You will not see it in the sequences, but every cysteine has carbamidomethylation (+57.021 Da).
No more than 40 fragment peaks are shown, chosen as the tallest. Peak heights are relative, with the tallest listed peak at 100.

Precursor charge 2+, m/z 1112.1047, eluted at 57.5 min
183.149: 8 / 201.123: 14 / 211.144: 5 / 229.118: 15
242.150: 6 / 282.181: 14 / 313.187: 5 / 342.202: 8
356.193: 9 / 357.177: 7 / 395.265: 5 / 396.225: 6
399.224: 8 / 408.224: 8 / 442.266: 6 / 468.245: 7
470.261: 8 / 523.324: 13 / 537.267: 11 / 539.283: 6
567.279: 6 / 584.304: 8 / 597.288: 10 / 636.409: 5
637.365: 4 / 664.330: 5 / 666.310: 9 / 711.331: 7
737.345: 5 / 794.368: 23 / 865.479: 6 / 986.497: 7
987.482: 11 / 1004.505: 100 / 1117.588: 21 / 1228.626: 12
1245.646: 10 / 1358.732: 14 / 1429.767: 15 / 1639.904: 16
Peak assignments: 408.224: y3 +NFK | 537.267: y4 +E | 666.310: y5 +E | 737.345: y6 +A | 794.368: y7 +G | 1004.505: y9 +PI | 1117.588: y10 +I | 1245.646: y11 +Q | 1358.732: y12 +I | 1429.767: y13 +A | 1639.904: y15 +PI | 229.118: b2 +DI | 342.202: b3 +L | 399.224: b4 +G | 470.261: b5 +A | 584.304: b6 +N | 865.479: b9 +PIA | 986.497: y9-H2O | 987.482: y9-NH3 | 1228.626: y11-NH3 | 567.279: b6-NH3 | 664.330: b7-NH3 | 201.123: a2 | 442.266: a5 | 183.149: internal PI-CO | 211.144: internal PI | 242.150: internal IQ | 282.181: internal PIA | 313.187: internal AIQ | 356.193: internal LGAN | 395.265: internal PIAI | 396.225: internal ANPI | 468.245: internal PIGAE | 523.324: internal PIAIQ | 597.288: internal PIGAEE | 636.409: internal PIAIQI
Assignment: DILGANPIAIQIPIGAEENFK
Estimated confidence: 99%
Elemental formula: C101H163N25O31 | Precursor mass error: +0.1 ppm | Matched intensity: 95% | Taxon: Prevotella intermedia | Neutral mass: 2222.195 Da

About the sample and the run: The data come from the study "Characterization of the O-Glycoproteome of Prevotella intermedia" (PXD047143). The analysed material came from Prevotella intermedia ATCC 25611 = DSM 20706. Conditions of this sample: strain: ATCC 25611. Proteins were digested with trypsin. Measured on Orbitrap Fusion Lumos.